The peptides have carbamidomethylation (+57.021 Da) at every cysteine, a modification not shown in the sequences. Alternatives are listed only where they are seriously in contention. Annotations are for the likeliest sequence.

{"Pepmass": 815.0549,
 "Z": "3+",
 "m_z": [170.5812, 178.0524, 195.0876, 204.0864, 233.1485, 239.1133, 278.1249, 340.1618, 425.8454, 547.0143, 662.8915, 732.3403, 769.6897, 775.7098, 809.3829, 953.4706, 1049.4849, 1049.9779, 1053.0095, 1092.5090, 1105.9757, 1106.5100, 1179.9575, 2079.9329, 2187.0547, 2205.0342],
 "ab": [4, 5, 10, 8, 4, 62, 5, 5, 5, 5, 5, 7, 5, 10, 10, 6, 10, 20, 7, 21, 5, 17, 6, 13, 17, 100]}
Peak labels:
2205.0342,y20
239.1133,b2
2187.0547,y20-H2O
2079.9329,b19-H2O
809.3829,p-NH3+++
340.1618,b3
170.5812,b3++
233.1485,y2
Ranking: {"THTAQDRPPAEGDDRFSESILT": 0.60, "another sequence or form": 0.40}
Neutral mass: 2442.143 Da

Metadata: The biological material was derived from Homo sapiens. Experimental condition: material: cerebrospinal fluid. Digestion was done with trypsin. Acquisition instrument: Q Exactive. The software merged each recognised isotope cluster into one peak at charge 1.